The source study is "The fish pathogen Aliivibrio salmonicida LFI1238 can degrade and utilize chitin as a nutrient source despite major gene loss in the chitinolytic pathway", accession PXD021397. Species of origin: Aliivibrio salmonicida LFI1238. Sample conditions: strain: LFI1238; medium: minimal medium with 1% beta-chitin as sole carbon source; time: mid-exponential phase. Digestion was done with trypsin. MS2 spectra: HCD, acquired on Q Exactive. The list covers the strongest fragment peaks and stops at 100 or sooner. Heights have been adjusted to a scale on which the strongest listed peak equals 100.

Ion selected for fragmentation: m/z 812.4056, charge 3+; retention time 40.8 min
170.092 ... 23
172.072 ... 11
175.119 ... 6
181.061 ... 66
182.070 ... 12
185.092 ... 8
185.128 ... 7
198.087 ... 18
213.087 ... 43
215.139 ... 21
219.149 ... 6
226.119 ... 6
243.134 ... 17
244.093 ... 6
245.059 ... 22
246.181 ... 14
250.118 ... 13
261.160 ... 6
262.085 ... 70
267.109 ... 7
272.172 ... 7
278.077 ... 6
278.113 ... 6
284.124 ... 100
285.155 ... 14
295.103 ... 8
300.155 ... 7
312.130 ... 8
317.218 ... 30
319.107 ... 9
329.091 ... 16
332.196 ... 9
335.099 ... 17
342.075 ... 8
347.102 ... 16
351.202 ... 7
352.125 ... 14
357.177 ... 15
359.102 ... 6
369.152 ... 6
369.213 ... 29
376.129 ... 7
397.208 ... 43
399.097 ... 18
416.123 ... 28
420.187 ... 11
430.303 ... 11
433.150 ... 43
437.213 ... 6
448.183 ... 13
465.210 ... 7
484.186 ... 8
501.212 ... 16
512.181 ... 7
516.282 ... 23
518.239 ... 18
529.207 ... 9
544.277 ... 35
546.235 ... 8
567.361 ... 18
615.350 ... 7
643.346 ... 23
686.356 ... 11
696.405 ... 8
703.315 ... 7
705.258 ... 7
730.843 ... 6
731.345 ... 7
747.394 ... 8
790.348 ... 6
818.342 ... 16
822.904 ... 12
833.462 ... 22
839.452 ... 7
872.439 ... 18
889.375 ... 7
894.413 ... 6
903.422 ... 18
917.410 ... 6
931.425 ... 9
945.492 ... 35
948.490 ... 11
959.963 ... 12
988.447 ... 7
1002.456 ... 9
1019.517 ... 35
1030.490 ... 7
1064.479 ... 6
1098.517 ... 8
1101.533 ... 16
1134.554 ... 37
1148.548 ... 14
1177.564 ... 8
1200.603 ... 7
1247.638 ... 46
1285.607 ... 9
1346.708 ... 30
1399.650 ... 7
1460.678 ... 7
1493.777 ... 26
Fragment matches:
* 246.181 = y2
* 317.218 = y3
* 430.303 = y4
* 567.361 = y5
* 696.405 = y6
* 833.462 = y7
* 948.490 = y8
* 1134.554 = y10
* 1247.638 = y11
* 1346.708 = y12
* 1493.777 = y13
* 747.394 = y13^2+
* 839.452 = y15^2+
* 945.492 = y17^2+
* 262.085 = b2
* 376.129 = b3
* 433.150 = b4
* 546.235 = b5
* 198.087 = b2-64
* 245.059 = b2-17
* 312.130 = b3-64
* 359.102 = b3-17
* 369.152 = b4-64
* 416.123 = b4-17
* 529.207 = b5-17
* 1399.650 = b13-17
* 518.239 = a5
* 284.124 = internal-PDA
* 285.155 = internal-NGL
* 300.155 = internal-DAL
* 319.107 = internal-M[Oxidation]NG
* 332.196 = internal-ALF
* 397.208 = internal-LPDA
* 544.277 = internal-PDALF
* 643.346 = internal-PDALFV
Possible sequences:
- NM[Oxidation]NGLPDALFVIDADHEHIAVK [99%]
Molecular formula: C107H167N29O34S
Monoisotopic mass: 2434.1951 Da
Error: -0.1 ppm
Intensity explained: 50%
Protein's organism: Aliivibrio salmonicida
Measured neutral mass: 2434.195 Da
Order not shown by the fragments: N1-M2, P6-D7, A8-L9, D13-A14, V21-K22